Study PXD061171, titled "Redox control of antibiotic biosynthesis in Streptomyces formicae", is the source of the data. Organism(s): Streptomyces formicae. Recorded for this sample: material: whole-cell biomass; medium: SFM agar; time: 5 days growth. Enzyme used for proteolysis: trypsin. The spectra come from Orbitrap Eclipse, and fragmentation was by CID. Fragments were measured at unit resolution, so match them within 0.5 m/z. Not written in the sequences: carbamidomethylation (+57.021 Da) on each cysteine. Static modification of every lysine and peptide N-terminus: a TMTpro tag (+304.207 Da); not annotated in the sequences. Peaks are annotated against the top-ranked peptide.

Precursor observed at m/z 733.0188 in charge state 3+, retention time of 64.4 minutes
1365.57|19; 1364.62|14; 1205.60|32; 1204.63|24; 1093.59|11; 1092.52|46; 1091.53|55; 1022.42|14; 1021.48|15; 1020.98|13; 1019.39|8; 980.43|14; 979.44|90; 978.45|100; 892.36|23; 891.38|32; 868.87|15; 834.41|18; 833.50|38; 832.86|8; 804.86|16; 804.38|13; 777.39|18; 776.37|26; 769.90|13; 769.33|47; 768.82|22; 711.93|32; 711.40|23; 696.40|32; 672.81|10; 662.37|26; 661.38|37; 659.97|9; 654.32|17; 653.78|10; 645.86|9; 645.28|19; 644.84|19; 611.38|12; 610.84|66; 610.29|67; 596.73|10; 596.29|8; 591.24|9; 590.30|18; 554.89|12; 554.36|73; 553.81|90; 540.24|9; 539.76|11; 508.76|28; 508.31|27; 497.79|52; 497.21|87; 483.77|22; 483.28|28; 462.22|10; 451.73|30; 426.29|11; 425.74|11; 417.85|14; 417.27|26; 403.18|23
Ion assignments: 417.27 = b5++ | 462.22 = y3 | 497.21 = b6++ | 553.81 = b7++ | 554.36 = a2 | 590.30 = y5 | 591.24 = y5 isotope | 610.29 = b8++ | 644.84 = b9-H2O++ | 654.32 = b9++ | 661.38 = y6 | 696.40 = b4 | 711.40 = b10++ | 769.33 = b11++ | 776.37 = y7 | 804.86 = b12++ | 832.86 = b13++ | 891.38 = y8 | 892.36 = y8 isotope | 978.45 = y9 | 1091.53 = y10 | 1092.52 = y10 isotope | 1204.63 = y11 | 1364.62 = y12
Proposed peptide: YNGGHCLLSDDAGATWR
Estimated confidence: firm, 99%
Modifications: only the fixed ones | Molecular formula: C88[13C]7H142N26[15N]2O30S | Calculated monoisotopic mass: 2196.0343 Da | Error: +0.1 ppm | Matched intensity: 52%